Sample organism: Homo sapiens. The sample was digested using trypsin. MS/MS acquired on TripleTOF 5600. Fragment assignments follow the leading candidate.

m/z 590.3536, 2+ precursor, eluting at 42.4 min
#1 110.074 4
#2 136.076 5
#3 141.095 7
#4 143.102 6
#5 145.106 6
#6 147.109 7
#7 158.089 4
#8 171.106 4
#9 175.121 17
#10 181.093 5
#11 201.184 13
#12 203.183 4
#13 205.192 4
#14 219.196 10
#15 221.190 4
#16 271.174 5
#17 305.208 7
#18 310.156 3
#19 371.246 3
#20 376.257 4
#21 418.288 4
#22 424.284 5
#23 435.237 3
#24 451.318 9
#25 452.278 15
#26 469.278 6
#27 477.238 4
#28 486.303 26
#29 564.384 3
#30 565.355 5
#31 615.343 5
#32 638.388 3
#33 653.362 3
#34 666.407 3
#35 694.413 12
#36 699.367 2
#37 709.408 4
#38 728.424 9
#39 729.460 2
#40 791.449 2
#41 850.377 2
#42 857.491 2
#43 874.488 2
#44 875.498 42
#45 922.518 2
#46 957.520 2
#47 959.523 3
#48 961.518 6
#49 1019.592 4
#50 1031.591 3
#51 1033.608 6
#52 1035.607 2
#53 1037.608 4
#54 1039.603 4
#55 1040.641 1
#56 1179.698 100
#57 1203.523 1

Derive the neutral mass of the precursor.
Taking the proton mass 1.00728 off the m/z and then multiplying by 2 gives 1178.693 Da.

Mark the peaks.
158.089	y1-NH3
175.121	y1
271.174	y2-NH3
305.208	intact tag
371.246	y3-H2O
424.284	a1
452.278	b1
469.278	y4-NH3
486.303	y4
565.355	b2
615.343	y5
666.407	a3
694.413	b3
728.424	y6
791.449	b4
874.488	b5-H2O
1179.698	parent

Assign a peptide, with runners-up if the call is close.
[iTRAQ8plex]-FLEPTLR
Match confidence: 98%
Also possible: none found